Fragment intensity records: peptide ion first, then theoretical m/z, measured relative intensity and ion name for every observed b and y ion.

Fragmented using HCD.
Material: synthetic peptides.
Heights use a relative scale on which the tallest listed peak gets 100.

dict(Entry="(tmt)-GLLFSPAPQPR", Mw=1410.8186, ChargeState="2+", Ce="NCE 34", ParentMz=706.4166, peaks=[
    (175.119, 15, "y1"),
    (272.172, 44, "y2"),
    (287.192, 57, "b1"),
    (400.276, 100, "b2"),
    (497.283, 25, "y4"),
    (513.360, 89, "b3"),
    (568.320, 4, "y5"),
    (660.428, 54, "b4"),
    (665.373, 53, "y6"),
    (747.460, 56, "b5"),
    (752.405, 40, "y7"),
    (844.513, 1, "b6"),
    (899.473, 39, "y8"),
    (915.550, 47, "b7"),
    (1012.557, 25, "y9"),
    (1125.641, 8, "y10"),
    (1140.661, 14, "b9")
])

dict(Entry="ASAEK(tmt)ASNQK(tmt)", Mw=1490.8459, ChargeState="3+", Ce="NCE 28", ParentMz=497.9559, peaks=[
    (159.076, 18, "b2"),
    (230.114, 7, "b3"),
    (309.692, 5, "y3^2"),
    (358.711, 8, "b5^2"),
    (376.276, 100, "y1"),
    (394.229, 29, "b6^2"),
    (437.745, 18, "b7^2"),
    (494.767, 9, "b8^2"),
    (504.334, 61, "y2"),
    (567.356, 26, "y6^2"),
    (618.377, 62, "y3"),
    (631.877, 14, "y7^2"),
    (667.396, 17, "y8^2"),
    (705.409, 72, "y4"),
    (716.414, 23, "b5"),
    (776.446, 31, "y5"),
    (787.451, 9, "b6")
])

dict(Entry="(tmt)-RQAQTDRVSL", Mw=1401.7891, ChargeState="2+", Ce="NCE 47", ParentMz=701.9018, peaks=[
    (132.102, 23, "y1"),
    (219.134, 36, "y2"),
    (386.271, 47, "b1"),
    (407.740, 11, "b5^2"),
    (465.254, 100, "b6^2"),
    (474.303, 65, "y4"),
    (543.304, 20, "b7^2"),
    (585.367, 16, "b3"),
    (636.354, 15, "b9^2"),
    (713.426, 9, "b4"),
    (814.473, 7, "b5"),
    (818.437, 9, "y7"),
    (889.474, 16, "y8"),
    (929.500, 70, "b6"),
    (1017.532, 9, "y9")
])

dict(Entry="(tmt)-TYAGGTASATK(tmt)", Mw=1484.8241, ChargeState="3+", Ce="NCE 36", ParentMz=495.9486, peaks=[
    (239.165, 2, "y2^2"),
    (376.276, 43, "y1"),
    (477.323, 81, "y2"),
    (494.281, 50, "b2"),
    (548.361, 54, "y3"),
    (565.318, 21, "b3"),
    (578.314, 3, "y10^2"),
    (622.340, 13, "b4"),
    (635.393, 100, "y4"),
    (679.361, 17, "b5"),
    (706.430, 32, "y5"),
    (780.409, 5, "b6"),
    (807.477, 2, "y6")
])

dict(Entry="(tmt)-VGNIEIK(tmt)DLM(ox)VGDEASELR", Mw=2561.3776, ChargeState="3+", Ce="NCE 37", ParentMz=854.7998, peaks=[
    (175.119, 43, "y1"),
    (288.203, 67, "y2"),
    (329.239, 28, "b1"),
    (386.260, 9, "b2"),
    (417.246, 4, "y3"),
    (500.303, 19, "b3"),
    (504.278, 5, "y4"),
    (575.315, 19, "y5"),
    (606.889, 21, "b7^2"),
    (613.387, 12, "b4"),
    (664.403, 100, "b8^2"),
    (704.357, 48, "y6"),
    (720.945, 30, "b9^2"),
    (742.430, 27, "b5"),
    (794.463, 11, "b10^2"),
    (843.997, 3, "b11^2"),
    (876.406, 18, "y8"),
    (930.021, 7, "b13^2"),
    (975.474, 10, "y9"),
    (994.542, 4, "b14^2"),
    (1235.594, 2, "y11")
])